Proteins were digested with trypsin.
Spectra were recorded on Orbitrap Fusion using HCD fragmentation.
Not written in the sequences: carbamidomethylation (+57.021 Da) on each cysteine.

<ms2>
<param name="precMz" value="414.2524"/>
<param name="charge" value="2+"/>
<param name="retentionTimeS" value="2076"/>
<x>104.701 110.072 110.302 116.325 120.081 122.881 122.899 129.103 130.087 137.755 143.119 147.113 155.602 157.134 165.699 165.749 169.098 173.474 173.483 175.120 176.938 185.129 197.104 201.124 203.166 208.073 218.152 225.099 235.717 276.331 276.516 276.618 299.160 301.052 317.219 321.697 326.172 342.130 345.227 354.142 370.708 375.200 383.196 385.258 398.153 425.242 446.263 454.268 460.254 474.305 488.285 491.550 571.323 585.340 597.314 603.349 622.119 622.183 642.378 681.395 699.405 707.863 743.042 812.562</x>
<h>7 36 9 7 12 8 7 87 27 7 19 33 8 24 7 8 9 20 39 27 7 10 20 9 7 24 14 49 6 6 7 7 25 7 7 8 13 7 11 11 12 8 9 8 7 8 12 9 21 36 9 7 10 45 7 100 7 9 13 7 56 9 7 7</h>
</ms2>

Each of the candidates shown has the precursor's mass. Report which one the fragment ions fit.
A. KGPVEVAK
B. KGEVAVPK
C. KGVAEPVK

It's A: KGPVEVAK. The matched b and y ions number 8 for A, 5 for B and 5 for C.

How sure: 0.99
Annotated peaks: [(129.103, "y1-H2O"), (130.087, "y1-NH3"), (147.113, "y1"), (169.098, "b2-NH3"), (201.124, "y2-NH3"), (218.152, "y2"), (317.219, "y3"), (321.697, "y6²⁺"), (446.263, "y4"), (642.378, "y6"), (681.395, "b7"), (699.405, "y7")]